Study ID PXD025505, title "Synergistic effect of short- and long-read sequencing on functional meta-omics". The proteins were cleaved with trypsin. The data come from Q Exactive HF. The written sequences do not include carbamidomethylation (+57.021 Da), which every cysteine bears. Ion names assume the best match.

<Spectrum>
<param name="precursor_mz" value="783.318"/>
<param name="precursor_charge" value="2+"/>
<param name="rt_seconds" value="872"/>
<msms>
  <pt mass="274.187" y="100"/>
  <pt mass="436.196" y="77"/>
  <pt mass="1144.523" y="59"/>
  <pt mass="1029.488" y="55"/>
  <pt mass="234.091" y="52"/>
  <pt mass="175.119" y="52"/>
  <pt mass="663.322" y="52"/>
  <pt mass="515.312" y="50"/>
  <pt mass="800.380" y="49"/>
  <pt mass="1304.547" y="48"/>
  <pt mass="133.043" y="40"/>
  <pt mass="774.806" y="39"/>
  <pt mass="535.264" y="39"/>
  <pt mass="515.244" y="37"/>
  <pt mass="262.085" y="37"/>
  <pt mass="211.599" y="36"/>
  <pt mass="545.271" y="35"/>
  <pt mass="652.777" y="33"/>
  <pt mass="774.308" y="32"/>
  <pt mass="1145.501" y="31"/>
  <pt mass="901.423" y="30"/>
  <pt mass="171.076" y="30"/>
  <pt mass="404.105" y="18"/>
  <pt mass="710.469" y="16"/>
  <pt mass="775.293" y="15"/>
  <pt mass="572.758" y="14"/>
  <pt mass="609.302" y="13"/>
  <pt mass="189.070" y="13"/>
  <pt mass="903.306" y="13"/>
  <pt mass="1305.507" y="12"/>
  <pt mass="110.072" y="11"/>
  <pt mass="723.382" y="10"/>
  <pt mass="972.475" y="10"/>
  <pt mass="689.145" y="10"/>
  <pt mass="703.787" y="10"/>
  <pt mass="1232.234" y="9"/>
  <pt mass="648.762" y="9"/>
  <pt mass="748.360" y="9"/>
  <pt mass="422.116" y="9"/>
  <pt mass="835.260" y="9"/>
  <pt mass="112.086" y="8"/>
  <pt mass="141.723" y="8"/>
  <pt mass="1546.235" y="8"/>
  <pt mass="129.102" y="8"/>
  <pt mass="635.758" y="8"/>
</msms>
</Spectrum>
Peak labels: 175.119 is y1 | 436.196 is y3 | 535.264 is y4 | 663.322 is y5 | 800.380 is y6 | 901.423 is y7 | 972.475 is y8 | 1029.488 is y9 | 515.244 is y9²⁺ | 1144.523 is y10 | 572.758 is y10²⁺ | 1304.547 is y11 | 652.777 is y11²⁺ | 262.085 is b2 | 422.116 is b3 | 903.306 is b8 | 404.105 is b3-H2O | 133.043 is a1 | 234.091 is a2 | 774.308 is parent-H2O²⁺ | 774.806 is parent-NH3²⁺ | 110.072 is imm(H) | 112.086 is imm(R-NH3)
Candidate: CTCN[Deamidated]GATHQVTCR (prob. 0.99)
Calculated mass: 1564.6181 Da
Backbone bonds with an ion: 10 of 12
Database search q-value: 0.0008